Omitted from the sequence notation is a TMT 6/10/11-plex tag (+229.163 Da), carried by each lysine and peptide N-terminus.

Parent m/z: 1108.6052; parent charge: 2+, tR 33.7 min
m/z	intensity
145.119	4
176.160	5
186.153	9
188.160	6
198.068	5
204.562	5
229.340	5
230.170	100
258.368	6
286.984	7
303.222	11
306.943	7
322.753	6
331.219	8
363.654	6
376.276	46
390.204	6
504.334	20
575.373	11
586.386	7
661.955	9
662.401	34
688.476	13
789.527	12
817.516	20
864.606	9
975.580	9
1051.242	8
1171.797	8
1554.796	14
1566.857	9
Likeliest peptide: TKEASEYATDSAQK
Assignment confidence: 99%
Mods: only the fixed ones
Formula: C87[13C]12H161N20[15N]3O33
Backbone bonds with an ion: 8 of 13
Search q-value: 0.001
Species: Pisum sativum
Measured neutral mass: 2215.196 Da
Stretches of unproven order: A4-S5, E6-D10
Identified fragments:
  230.170 tag ion
  376.276 y1
  662.401 y4
  504.334 y2
  817.516 b3
  1554.796 b10
  688.476 b2
  789.527 a3
  575.373 y3
  303.222 a1
  975.580 b5
  331.219 b1

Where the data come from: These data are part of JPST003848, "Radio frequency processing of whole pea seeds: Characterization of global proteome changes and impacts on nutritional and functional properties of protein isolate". Derived from Lathyrus oleraceus subsp. oleraceus. Experimental condition: material: seed protein isolate. Proteolysis: trypsin. MS2 spectra: HCD, acquired on Q Exactive.